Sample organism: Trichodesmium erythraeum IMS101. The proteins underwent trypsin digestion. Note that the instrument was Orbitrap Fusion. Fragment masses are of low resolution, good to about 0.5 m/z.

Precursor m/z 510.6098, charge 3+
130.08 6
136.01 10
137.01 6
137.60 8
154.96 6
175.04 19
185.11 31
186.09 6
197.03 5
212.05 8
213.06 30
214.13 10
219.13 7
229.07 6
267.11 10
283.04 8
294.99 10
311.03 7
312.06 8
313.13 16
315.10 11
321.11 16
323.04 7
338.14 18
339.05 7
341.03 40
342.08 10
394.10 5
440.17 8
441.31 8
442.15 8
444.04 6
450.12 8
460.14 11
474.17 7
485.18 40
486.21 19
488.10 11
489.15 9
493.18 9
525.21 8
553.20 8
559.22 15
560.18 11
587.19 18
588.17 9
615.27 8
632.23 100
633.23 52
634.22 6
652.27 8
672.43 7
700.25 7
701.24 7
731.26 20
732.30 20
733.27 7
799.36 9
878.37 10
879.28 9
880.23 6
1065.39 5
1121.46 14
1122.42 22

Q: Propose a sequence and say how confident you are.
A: VLVPGGEFVFFYR
Conf.: 99%
Close rivals: nothing close

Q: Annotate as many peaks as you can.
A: 136.01 imm. Y; 175.04 y1; 185.11 a2; 213.06 b2; 312.06 b3; 321.11 y2-NH3; 338.14 y2; 440.17 y6(2+); 485.18 y3; 615.27 y4-NH3; 632.23 y4; 633.23 y4 iso1; 652.27 b7; 731.26 y5; 799.36 b8; 878.37 y6; 1121.46 y9

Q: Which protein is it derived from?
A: Methyltransferase small domain-containing protein (Tery_4387, Q10WJ8), residues 186 to 198.

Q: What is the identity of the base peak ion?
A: The peak at m/z 632.23 is assigned to y4, which represents the last 4 residues (FFYR), charge 1+.

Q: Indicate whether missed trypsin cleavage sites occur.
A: It has none.